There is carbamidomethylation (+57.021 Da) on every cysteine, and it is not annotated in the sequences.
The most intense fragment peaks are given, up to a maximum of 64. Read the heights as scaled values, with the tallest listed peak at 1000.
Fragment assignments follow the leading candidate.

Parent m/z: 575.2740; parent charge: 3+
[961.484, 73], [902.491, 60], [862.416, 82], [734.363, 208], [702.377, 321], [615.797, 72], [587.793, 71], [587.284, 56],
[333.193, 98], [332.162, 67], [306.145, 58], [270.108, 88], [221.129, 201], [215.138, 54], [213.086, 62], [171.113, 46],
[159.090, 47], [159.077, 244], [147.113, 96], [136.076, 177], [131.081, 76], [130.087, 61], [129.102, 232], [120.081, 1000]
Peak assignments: [(120.081, "imm. F"), (129.102, "y1-H2O"), (130.087, "y1-NH3"), (131.081, "a2"), (136.076, "imm. Y"), (147.113, "y1"), (159.077, "b2"), (159.090, "imm. W"), (213.086, "internal PD"), (270.108, "internal GPD"), (306.145, "b3"), (333.193, "y2"), (587.284, "y9(2+)"), (615.797, "y10(2+)"), (734.363, "y5"), (862.416, "y6"), (961.484, "y7")]
Proposed peptide: TGFSTGPDVQYTHWK [99%]
Chemical formula: C79H110N20O24 | Error: -0.0 ppm | Intensity explained: 77% | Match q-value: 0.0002 | From protein: Protein arginine N-methyltransferase 1 (prmt-1, Q9U2X0) | Location: 276-290 | Protein's organism: Caenorhabditis elegans | Precursor neutral mass: 1722.800 Da

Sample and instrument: Material from Caenorhabditis elegans was analysed. Experimental condition: material: whole animals, neuronal proteins labelled by TurboID; genotype: pkc-1(nj3) loss of function; pan-neuronal TurboID; time: young adult; extract: streptavidin-enriched proteins, total peptides. Proteins were subjected to digestion with trypsin. The mass spectrometer used was Q Exactive HF, with HCD as the fragmentation method.